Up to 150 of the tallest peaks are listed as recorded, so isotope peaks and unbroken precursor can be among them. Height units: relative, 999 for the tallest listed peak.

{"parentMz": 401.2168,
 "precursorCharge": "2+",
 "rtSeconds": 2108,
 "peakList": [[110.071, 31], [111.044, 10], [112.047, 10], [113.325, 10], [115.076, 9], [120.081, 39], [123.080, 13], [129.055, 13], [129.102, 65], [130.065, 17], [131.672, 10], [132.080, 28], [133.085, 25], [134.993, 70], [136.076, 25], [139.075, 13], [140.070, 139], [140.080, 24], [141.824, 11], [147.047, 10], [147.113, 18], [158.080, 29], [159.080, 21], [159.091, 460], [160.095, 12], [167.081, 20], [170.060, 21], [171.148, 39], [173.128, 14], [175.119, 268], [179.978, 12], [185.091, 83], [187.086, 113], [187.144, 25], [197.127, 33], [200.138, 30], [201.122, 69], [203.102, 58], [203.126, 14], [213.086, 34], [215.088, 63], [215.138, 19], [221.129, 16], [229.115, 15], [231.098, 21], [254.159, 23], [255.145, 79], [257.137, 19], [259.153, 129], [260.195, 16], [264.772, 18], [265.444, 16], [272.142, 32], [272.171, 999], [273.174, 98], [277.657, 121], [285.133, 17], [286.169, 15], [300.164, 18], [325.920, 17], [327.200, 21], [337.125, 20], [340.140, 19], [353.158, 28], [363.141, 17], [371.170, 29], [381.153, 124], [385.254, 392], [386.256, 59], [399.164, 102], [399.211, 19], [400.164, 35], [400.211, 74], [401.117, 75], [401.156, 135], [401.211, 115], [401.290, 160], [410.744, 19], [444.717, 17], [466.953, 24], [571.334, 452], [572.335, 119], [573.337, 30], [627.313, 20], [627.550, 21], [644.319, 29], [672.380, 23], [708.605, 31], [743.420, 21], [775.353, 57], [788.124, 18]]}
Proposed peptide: ETWLPR
How sure: almost certain
Modified residues: none
Precursor error: +1.2 ppm
Cleavages seen: 5 of 5
Protein: NEDD4-like E3 ubiquitin-protein ligase WWP2 (WWP2, O00308)
Location: 829-834
Labelled peaks: immonium W = 159.09; immonium W+i = 160.10; y1 = 175.12; a2 = 203.10; b2-H2O = 213.09; b2 = 231.10; y2-H2O = 254.16; y2-NH3 = 255.15; y2 = 272.17; y2+i = 273.17; y4-NH3(2+) = 277.66; y4(2+) = 286.17; y3 = 385.25; y3+i = 386.26; b3-H2O = 399.16; b3-H2O+i = 400.16; y4 = 571.33; y4+i = 572.34; y4+2i = 573.34; b5 = 627.31; y5 = 672.38

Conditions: The sample originates from Homo sapiens. The protease here was trypsin. Fragmentation was done with HCD.